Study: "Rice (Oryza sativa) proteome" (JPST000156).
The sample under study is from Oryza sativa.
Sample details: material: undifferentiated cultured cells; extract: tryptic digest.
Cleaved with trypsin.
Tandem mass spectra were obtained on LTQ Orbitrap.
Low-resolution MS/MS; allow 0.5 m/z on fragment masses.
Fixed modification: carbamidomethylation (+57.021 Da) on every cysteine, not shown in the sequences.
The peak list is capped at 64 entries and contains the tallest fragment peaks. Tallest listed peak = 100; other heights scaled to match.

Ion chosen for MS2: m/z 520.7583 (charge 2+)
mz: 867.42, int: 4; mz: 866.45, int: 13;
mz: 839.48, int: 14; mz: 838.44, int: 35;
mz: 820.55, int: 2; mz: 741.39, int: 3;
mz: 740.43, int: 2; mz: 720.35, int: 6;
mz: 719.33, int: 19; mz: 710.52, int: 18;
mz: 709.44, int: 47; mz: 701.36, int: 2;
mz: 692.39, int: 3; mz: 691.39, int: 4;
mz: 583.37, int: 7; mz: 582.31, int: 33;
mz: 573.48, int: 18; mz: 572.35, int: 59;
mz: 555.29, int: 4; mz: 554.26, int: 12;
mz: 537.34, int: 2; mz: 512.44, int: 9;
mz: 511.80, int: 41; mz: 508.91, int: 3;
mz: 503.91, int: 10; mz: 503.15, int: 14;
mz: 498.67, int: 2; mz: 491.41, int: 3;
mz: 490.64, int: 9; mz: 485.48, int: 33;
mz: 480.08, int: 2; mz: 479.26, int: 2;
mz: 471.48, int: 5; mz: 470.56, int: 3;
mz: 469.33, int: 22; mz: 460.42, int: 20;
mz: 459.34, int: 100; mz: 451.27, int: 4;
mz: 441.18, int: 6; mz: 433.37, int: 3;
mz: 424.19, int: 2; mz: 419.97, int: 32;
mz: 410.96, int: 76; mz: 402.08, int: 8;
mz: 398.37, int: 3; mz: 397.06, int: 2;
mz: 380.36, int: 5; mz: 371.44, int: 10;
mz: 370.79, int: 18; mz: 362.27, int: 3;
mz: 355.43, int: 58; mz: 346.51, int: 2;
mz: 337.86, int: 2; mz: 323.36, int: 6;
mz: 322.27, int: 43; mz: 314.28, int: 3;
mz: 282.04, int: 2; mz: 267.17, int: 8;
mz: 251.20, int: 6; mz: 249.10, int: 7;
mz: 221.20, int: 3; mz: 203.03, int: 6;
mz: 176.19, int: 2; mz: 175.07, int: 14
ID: AMEHLHFR, very high
Mods: none; Precursor mass error: -0.1 ppm; Backbone bonds with an ion: 7 of 7; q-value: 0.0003; Neutral mass: 1039.502 Da; Stretches of unproven order: none
Fragment assignments:
* 175.07 = y1 or a2
* 203.03 = b2
* 314.28 = b3-H2O
* 322.27 = y2
* 355.43 = y5(2+)
* 419.97 = y6(2+)
* 451.27 = b4-H2O
* 459.34 = y3
* 460.42 = y3 M+1
* 469.33 = b4
* 485.48 = y7(2+)
* 511.80 = precursor-H2O(2+)
* 572.35 = y4
* 573.48 = y4 M+1
* 582.31 = b5
* 583.37 = b5 M+1
* 701.36 = b6-H2O
* 709.44 = y5
* 710.52 = y5 M+1
* 719.33 = b6
* 720.35 = b6 M+1
* 820.55 = y6-H2O
* 838.44 = y6
* 839.48 = y6 M+1
* 866.45 = b7
* 867.42 = b7 M+1